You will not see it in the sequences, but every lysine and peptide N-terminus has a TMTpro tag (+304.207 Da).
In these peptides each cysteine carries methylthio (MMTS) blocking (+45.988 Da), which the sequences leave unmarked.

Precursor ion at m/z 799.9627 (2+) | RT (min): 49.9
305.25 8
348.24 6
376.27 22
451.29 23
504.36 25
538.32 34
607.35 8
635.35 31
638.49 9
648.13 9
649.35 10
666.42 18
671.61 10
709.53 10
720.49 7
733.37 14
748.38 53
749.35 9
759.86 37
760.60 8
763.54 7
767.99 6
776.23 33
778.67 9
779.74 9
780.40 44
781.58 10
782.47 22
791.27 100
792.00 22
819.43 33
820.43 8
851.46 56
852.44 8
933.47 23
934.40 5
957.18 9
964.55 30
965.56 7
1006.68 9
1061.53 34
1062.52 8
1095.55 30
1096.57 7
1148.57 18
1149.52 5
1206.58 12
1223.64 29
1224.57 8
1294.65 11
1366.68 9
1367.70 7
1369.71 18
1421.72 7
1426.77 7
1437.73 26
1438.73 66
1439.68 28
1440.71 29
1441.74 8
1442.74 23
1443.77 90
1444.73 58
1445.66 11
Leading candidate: AQMLANQSK
Conf.: 99%
Modifications: only the fixed ones | Elemental formula: C56[13C]14H121N15[15N]4O20S | Error: +0.1 ppm | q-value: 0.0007 | Residues whose order the peaks leave open: none
Fragment assignments:
305.25 8 ?
348.24 6 a1
376.27 22 b1
451.29 23 y1
504.36 25 b2
538.32 34 y2
607.35 8 a3
635.35 31 b3
638.49 9 ?
648.13 9 ?
649.35 10 y3-17
666.42 18 y3
671.61 10 ?
709.53 10 ?
720.49 7 a4
733.37 14 ?
748.38 53 b4
749.35 9 b4 13C
759.86 37 ?
760.60 8 ?
763.54 7 y4-17
767.99 6 ?
776.23 33 ?
778.67 9 ?
779.74 9 ?
780.40 44 y4
781.58 10 y4 13C
782.47 22 ?
791.27 100 precursor-18^2+
792.00 22 ?
819.43 33 b5
820.43 8 b5 13C
851.46 56 y5
852.44 8 y5 13C
933.47 23 b6
934.40 5 b6 13C
957.18 9 ?
964.55 30 y6
965.56 7 y6 13C
1006.68 9 ?
1061.53 34 b7
1062.52 8 b7 13C
1095.55 30 y7
1096.57 7 y7 13C
1148.57 18 b8
1149.52 5 b8 13C
1206.58 12 y8-17
1223.64 29 y8
1224.57 8 y8 13C
1294.65 11 ?
1366.68 9 ?
1367.70 7 ?
1369.71 18 ?
1421.72 7 ?
1426.77 7 ?
1437.73 26 ?
1438.73 66 ?
1439.68 28 ?
1440.71 29 ?
1441.74 8 ?
1442.74 23 ?
1443.77 90 ?
1444.73 58 ?
1445.66 11 ?

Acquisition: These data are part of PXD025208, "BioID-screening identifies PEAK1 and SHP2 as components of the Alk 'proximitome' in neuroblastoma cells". In terms of species, the sample is from Homo sapiens. The sample: strain: neuroblastoma cell line expressing inducible ALK-BirA*; material: cells; extract: streptavidin pull-down of biotinylated proteins. Digested with trypsin. The instrument was Orbitrap Fusion Lumos, and the fragmentation method was CID. The fragment scans are low resolution (about ±0.5 m/z).